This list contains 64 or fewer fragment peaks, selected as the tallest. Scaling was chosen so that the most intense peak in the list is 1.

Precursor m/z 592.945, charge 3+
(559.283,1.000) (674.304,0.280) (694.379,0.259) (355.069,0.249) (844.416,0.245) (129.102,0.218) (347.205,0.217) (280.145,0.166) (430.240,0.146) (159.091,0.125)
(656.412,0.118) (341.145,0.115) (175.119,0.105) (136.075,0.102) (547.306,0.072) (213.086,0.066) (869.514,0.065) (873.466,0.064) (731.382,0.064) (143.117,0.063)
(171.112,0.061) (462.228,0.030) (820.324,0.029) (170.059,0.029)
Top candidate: WEDQFNLGLDPDTAR - 99%
Modified residues: none; Share of listed intensity explained: 61%; Bonds covered: 7 of 14; Protein match: Phosphomethylpyrimidine synthase (thiC, Q88DA5); Measured neutral mass: 1775.813 Da; Residues whose order the peaks leave open: W1-N6, G8-L9, T13-A14
Ion assignments:
mz,ion
143.117,internal LG-CO
159.091,Imm-W
171.112,internal LG
175.119,y1+
213.086,internal DP
280.145,y5++
347.205,y3+
462.228,y4+
559.283,y5+
674.304,y6+
820.324,b6+
844.416,y8+

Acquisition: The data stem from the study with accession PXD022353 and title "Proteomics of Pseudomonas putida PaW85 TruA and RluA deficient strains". Sample organism: Pseudomonas putida KT2440. Conditions of this sample: strain: PaW85 (KT2440 isogenic); material: whole cells; genotype: truA deletion; medium: M9 glucose + casamino acids; time: mid-log phase. Proteins were digested with trypsin. The data come from LTQ Orbitrap XL.